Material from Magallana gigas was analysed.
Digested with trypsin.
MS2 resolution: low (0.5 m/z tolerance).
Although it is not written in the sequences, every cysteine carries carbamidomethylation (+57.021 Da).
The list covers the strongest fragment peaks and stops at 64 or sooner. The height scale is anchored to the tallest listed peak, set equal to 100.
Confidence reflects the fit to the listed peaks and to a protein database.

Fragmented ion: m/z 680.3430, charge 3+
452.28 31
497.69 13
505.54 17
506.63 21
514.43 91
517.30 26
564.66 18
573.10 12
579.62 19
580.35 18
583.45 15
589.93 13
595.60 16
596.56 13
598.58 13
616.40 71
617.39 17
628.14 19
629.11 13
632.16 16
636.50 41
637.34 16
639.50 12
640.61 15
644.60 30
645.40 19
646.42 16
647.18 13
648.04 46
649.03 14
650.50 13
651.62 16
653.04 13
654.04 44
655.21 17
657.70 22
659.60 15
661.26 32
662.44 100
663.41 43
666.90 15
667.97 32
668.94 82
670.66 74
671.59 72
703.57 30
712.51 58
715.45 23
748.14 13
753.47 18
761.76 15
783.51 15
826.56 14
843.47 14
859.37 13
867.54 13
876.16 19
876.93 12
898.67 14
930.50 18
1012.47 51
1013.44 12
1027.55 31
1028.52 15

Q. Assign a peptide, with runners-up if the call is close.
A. KDPNAQEQTPSQVVEVNR
Match confidence: high

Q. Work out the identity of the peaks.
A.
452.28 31 none
497.69 13 none
505.54 17 none
506.63 21 none
514.43 91 y9++
517.30 26 y4
564.66 18 none
573.10 12 none
579.62 19 none
580.35 18 none
583.45 15 none
589.93 13 none
595.60 16 none
596.56 13 none
598.58 13 none
616.40 71 y5
617.39 17 y5 iso1
628.14 19 none
629.11 13 none
632.16 16 none
636.50 41 none
637.34 16 none
639.50 12 none
640.61 15 none
644.60 30 none
645.40 19 none
646.42 16 none
647.18 13 none
648.04 46 none
649.03 14 none
650.50 13 none
651.62 16 none
653.04 13 none
654.04 44 none
655.21 17 none
657.70 22 none
659.60 15 none
661.26 32 none
662.44 100 none
663.41 43 none
666.90 15 none
667.97 32 none
668.94 82 none
670.66 74 none
671.59 72 none
703.57 30 none
712.51 58 b13++
715.45 23 y6
748.14 13 none
753.47 18 none
761.76 15 none
783.51 15 none
826.56 14 b15++
843.47 14 y7
859.37 13 none
867.54 13 none
876.16 19 b16++
876.93 12 none
898.67 14 y16++
930.50 18 y8
1012.47 51 b9
1013.44 12 b9 iso1
1027.55 31 y9
1028.52 15 y9 iso1